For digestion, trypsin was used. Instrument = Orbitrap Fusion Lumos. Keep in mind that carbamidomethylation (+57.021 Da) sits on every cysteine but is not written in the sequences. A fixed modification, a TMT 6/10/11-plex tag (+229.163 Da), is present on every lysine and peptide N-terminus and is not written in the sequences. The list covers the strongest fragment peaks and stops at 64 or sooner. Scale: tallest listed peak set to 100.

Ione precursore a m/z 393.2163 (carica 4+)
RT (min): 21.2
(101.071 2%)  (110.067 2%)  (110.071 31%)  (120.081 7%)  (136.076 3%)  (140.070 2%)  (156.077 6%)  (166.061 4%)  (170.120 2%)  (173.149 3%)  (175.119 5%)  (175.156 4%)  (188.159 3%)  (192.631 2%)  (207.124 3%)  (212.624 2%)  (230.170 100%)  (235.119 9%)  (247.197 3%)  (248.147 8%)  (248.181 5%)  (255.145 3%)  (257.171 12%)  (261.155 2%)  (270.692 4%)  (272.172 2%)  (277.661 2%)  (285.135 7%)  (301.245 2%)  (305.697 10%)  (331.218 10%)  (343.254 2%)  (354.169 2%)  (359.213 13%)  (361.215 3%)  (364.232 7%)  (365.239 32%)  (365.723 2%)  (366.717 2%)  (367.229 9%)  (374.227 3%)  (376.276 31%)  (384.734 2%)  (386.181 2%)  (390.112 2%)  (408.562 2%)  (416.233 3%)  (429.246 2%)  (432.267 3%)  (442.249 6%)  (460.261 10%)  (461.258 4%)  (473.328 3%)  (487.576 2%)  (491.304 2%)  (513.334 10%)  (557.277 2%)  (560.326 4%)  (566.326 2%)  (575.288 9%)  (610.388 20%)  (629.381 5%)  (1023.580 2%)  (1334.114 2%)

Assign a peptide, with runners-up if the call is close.
  ETDTFHPHK - firm

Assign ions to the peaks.
376.276 [y(1)]; 513.334 [y(2)]; 257.171 [y(2)^2+]; 610.388 [y(3)]; 305.697 [y(3)^2+]; 374.227 [y(4)^2+]; 359.213 [b(1)]; 460.261 [b(2)]; 575.288 [b(3)]; 442.249 [b(2)-H2O]; 557.277 [b(3)-H2O]; 331.218 [a(1)]; 432.267 [a(2)]; 386.181 [TFH internal]; 110.071 [Imm-H]; 120.081 [Imm-F]; 230.170 [cleaved tag]

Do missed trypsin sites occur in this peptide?
Missed sites: 0.

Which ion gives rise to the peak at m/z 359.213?
m/z: 359.213 | Ion: b(1) | Description: the first residue (E), charge 1+

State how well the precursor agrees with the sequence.
The error is +0.5 ppm relative to the theoretical m/z of 393.2161.